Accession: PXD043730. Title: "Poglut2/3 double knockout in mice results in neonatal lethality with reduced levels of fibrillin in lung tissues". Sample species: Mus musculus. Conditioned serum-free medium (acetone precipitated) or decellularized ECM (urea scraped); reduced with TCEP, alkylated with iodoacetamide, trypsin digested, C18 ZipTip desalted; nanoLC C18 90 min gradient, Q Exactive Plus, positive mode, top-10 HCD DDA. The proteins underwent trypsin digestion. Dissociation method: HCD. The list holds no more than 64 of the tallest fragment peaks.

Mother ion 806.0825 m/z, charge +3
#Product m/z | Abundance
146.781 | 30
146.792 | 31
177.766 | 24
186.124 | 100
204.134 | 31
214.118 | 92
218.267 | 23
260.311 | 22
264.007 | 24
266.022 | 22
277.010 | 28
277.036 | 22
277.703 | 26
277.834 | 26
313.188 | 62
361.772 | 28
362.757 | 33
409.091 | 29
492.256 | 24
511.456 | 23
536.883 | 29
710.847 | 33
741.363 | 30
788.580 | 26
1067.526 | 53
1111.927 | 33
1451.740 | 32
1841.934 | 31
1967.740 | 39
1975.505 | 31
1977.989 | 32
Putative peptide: NVVFSPYGVSSVLAM[+15.9949]LQMTTAGK
ID confidence: 0.30
Competing matches: NVVFSPYGVSSVLAMLQM[+15.9949]TTAGK 0.30; another sequence or form 0.40
Same sequence; the site is what is uncertain.
Peak annotations for the leading candidate:
186.124  a2+
204.134  y2+
214.118  b2+
313.188  b3+
1067.526  y10+